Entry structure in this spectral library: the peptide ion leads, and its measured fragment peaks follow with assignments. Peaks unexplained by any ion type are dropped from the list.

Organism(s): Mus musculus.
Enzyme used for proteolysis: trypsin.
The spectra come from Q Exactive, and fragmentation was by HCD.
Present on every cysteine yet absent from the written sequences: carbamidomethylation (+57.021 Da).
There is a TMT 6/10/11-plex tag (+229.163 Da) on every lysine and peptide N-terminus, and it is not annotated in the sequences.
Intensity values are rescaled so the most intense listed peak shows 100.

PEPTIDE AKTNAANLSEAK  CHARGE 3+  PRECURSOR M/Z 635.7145
#1 230.170 100 whole tag
#2 273.213 5 a_1
#3 301.208 9 b_1
#4 329.736 4 b_2^2
#5 376.276 40 y_1
#6 380.260 9 b_3^2
#7 447.313 48 y_2
#8 508.314 25 b_6^2
#9 558.346 5 y_3-H2O
#10 576.356 16 y_3
#11 621.877 27 b_8^2
#12 629.712 8 parent-H2O^3
#13 645.380 4 y_4-H2O
#14 656.388 8 b_9-H2O^2
#15 663.388 46 y_4
#16 729.913 8 b_10^2
#17 890.513 12 y_6
#18 1015.619 7 b_6
Confidence: probable

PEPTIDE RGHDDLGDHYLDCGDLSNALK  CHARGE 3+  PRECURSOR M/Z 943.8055
#1 110.072 28 immonium H
#2 136.076 12 immonium Y
#3 230.170 46 whole tag
#4 253.093 6 int HD
#5 273.134 8 int HY-CO
#6 301.129 11 int HY
#7 348.193 23 b_4^2
#8 376.275 58 y_1
#9 386.272 13 b_1
#10 397.193 7 b_5-NH3^2
#11 405.706 36 b_5^2
#12 423.198 6 int LGDH
#13 462.250 3 b_6^2
#14 489.359 27 y_2
#15 490.760 4 b_7^2
#16 529.242 3 int DHYL
#17 539.761 8 b_8-NH3^2
#18 548.273 100 b_8^2
#19 560.397 22 y_3
#20 580.352 7 b_3
#21 607.794 11 b_9-H2O^2
#22 616.801 35 b_9^2
#23 674.438 20 y_4
#24 678.354 3 b_4-NH3
#25 695.378 30 b_4
#26 698.332 12 b_10^2
#27 761.470 31 y_5
#28 793.381 8 b_5-NH3
#29 810.405 34 b_5
#30 812.387 13 b_12^2
#31 874.555 21 y_6
#32 969.920 6 b_15-NH3^2
#33 978.424 7 b_15^2
#34 1046.604 9 y_8
#35 1078.518 6 b_8-NH3
#36 1095.537 21 b_8
#37 1206.629 8 y_9
#38 1207.635 9 y_9 13C
#39 1321.654 3 y_10
#40 1434.747 3 y_11
Confidence: secure